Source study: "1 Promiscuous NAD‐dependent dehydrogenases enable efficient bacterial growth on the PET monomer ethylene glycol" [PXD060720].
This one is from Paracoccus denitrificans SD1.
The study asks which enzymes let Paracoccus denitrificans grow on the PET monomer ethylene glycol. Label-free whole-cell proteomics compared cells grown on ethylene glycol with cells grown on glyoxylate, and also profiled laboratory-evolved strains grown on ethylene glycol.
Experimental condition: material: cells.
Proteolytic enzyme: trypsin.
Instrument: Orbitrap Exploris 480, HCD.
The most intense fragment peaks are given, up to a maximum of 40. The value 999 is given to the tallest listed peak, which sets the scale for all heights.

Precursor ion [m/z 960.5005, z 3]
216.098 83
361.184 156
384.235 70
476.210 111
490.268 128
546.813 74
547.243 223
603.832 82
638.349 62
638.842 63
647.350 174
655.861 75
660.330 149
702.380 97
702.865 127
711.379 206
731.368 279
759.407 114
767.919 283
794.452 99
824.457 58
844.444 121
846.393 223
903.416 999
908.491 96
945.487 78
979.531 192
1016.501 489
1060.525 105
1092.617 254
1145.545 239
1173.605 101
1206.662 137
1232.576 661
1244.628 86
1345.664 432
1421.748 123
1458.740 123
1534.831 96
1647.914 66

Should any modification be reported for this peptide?
No, none.

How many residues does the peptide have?
The peptide has 27 residues.

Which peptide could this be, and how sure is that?
LNRPEALNALNSQLLSELGDALADADR (0.99)

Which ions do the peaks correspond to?
internal-SQ = 216.098 | y3+ = 361.184 | b3+ = 384.235 | y4+ = 476.210 | b9++ = 490.268 | b10++ = 546.813 | y5+ = 547.243 | b11++ = 603.832 | b12-H2O++ = 638.349 | b12-NH3++ = 638.842 | b12++ = 647.350 | y6+ = 660.330 | b13-H2O++ = 702.380 | b13-NH3++ = 702.865 | b13++ = 711.379 | y7+ = 731.368 | b14-NH3++ = 759.407 | b14++ = 767.919 | b7+ = 794.452 | b15++ = 824.457 | y8+ = 846.393 | y9+ = 903.416 | b8+ = 908.491 | b9+ = 979.531 | y10+ = 1016.501 | b10+ = 1092.617 | y11+ = 1145.545 | b11+ = 1206.662 | y12+ = 1232.576 | y13+ = 1345.664 | b13+ = 1421.748 | y14+ = 1458.740 | b14+ = 1534.831 | b15+ = 1647.914

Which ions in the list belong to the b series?
b3, b7, b8, b9, b10, b11, b12, b13, b14 and b15.

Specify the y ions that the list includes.
y3, y4, y5, y6, y7, y8, y9, y10, y11, y12, y13 and y14.